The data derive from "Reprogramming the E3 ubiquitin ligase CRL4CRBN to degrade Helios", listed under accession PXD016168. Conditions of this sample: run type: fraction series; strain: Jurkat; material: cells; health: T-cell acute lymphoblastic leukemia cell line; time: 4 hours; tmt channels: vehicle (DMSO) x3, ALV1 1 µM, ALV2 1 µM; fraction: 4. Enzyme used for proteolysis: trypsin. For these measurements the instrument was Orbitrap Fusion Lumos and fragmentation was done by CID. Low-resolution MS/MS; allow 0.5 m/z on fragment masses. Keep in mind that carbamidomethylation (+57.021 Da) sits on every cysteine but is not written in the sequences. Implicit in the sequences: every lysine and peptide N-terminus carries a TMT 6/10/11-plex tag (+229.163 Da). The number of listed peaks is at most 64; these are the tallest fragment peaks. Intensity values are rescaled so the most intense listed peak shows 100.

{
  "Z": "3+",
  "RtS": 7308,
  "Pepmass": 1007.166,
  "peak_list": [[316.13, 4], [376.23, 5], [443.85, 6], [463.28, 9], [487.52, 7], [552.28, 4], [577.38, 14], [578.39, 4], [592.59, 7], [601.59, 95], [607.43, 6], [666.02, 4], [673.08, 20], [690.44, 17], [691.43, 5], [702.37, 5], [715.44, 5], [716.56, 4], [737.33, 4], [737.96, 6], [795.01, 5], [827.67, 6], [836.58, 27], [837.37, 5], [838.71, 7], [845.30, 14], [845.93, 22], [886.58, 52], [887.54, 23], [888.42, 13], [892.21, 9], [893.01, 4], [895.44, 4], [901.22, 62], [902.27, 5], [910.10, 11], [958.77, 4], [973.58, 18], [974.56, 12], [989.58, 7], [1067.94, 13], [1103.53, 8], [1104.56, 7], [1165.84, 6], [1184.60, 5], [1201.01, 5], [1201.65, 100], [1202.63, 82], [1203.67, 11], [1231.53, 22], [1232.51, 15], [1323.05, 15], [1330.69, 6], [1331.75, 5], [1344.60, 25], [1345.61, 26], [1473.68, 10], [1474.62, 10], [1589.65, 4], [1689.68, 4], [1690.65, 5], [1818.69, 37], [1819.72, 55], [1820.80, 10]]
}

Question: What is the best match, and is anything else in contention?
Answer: IDEDGENTQIEDTEPMSPVLNSK
Certainty: 0.99

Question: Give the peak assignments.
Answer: 1201.65: y9; 601.59: y9 2+; 1202.63: y9 iso1; 901.22: b14-H2O 2+; 886.58: y6; 1818.69: b14; 836.58: b13-H2O 2+; 1345.61: b10 iso1; 1344.60: b10; 887.54: y6 iso1; 1231.53: b9; 673.08: b10 2+; 973.58: y7; 690.44: y4; 1323.05: b22 2+; 1232.51: b9 iso1; 845.30: b13 2+; 577.38: y3; 1067.94: b17 2+; 974.56: y7 iso1; 910.10: b14 2+; 1474.62: b11 iso1; 1473.68: b11; 463.28: y2; 1103.53: b8; 838.71: y13 2+; 487.52: y7 2+; 443.85: y6 2+; 1330.69: y10; 376.23: y1; 1690.65: b13 iso1; 691.43: y4 iso1; 1331.75: y10 iso1; 795.01: b12 2+; 702.37: b4; 1184.60: y9-NH3; 737.33: b11 2+; 895.44: y14 2+; 1689.68: b13; 578.39: y3 iso1; 666.02: y10 2+

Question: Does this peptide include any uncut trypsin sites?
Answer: Zero missed sites.

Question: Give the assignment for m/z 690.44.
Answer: The m/z 690.44 peak is y4, meaning the last 4 residues (LNSK), charge 1+.

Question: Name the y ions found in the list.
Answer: y1, y2, y3, y4, y6, y7, y9, y10, y13 and y14.